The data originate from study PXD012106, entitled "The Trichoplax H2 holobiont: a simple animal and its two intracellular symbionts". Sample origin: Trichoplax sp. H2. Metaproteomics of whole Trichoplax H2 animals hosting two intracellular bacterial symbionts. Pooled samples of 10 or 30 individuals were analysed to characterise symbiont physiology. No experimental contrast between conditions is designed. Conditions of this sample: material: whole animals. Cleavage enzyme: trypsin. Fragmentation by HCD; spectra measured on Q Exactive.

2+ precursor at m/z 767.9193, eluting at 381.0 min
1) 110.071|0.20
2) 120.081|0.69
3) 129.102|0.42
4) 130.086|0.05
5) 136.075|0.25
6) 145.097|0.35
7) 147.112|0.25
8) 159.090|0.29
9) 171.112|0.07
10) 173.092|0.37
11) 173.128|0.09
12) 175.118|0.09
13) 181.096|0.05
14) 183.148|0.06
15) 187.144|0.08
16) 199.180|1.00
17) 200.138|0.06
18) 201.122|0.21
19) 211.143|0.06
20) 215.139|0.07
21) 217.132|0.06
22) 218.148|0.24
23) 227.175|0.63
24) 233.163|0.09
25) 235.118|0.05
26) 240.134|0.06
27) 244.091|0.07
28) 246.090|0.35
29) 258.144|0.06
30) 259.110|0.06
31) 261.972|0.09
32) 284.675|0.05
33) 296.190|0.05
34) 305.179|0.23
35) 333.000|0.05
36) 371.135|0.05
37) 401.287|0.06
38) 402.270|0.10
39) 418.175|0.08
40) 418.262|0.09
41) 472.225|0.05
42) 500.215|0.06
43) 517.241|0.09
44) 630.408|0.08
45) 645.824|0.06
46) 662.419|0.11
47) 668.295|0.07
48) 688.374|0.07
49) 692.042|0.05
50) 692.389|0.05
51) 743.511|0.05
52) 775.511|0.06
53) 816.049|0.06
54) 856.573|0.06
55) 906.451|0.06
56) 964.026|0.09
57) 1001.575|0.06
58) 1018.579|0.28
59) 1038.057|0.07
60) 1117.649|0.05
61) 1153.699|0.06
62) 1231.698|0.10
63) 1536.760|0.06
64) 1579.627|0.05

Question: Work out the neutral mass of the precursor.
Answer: Taking the proton mass 1.00728 off the m/z and then multiplying by 2 gives 1533.824 Da.

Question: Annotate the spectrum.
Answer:
m/z 147.112: y1
m/z 218.148: y2
m/z 402.270: y4
m/z 662.419: y6
m/z 775.511: y7
m/z 1018.579: y9
m/z 1117.649: y10
m/z 1231.698: y11
m/z 173.092: b2
m/z 418.175: b4
m/z 517.241: b5
m/z 129.102: y1-H2O
m/z 130.086: y1-NH3
m/z 200.138: y2-H2O
m/z 201.122: y2-NH3
m/z 1001.575: y9-NH3
m/z 500.215: b5-NH3
m/z 145.097: a2
m/z 120.081: immonium F

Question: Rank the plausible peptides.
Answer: TAMNVNEIFLAIAK
Confidence: 0.99

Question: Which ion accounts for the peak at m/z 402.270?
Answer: It is y4 at m/z 402.270: the last 4 residues (AIAK), charge 1+.

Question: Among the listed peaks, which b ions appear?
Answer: b2, b4 and b5.

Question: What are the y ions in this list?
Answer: y1, y2, y4, y6, y7, y9, y10 and y11.

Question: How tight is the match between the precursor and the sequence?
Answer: The calculated m/z equals 767.9185; accordingly, the error equals +1.0 ppm.